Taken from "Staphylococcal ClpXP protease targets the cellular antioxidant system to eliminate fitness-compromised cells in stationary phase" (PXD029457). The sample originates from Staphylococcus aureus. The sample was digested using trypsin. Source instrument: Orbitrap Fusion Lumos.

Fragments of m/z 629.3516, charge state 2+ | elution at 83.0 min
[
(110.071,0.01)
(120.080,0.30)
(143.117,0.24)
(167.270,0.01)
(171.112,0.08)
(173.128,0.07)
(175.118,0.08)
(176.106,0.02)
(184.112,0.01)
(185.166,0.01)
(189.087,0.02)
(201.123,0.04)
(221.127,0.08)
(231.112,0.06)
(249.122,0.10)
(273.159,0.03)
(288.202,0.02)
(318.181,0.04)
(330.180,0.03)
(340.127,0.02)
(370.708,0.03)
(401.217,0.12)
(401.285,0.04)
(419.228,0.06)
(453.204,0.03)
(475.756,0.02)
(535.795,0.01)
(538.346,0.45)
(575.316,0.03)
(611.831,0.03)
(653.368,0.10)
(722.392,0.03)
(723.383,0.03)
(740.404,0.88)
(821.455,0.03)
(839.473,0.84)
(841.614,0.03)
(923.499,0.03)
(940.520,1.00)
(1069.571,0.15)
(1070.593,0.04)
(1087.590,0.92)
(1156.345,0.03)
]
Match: GIFTVSDHILR [secure]
Modified residues: none | Molecular formula: C57H92N16O16 | Calculated mass: 1256.6877 Da | Matched intensity: 94% | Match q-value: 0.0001 | Observed mass: 1256.689 Da | Specificity: one end was not made by the enzyme | Stretches of unproven order: G1-I2
Identified fragments: 175.118 (y1), 288.202 (y2), 401.285 (y3), 538.346 (y4), 653.368 (y5), 740.404 (y6), 370.708 (y6(2+)), 839.473 (y7), 940.520 (y8), 1087.590 (y9), 171.112 (b2), 318.181 (b3), 419.228 (b4), 722.392 (y6-H2O), 723.383 (y6-NH3), 821.455 (y7-H2O), 923.499 (y8-NH3), 1069.571 (y9-H2O), 401.217 (b4-H2O), 143.117 (a2), 173.128 (TV-CO internal), 201.123 (TV internal), 221.127 (FT-CO internal), 231.112 (FT-H2O internal), 249.122 (FT internal), 340.127 (SDH internal), 110.071 (Imm-H), 120.080 (Imm-F)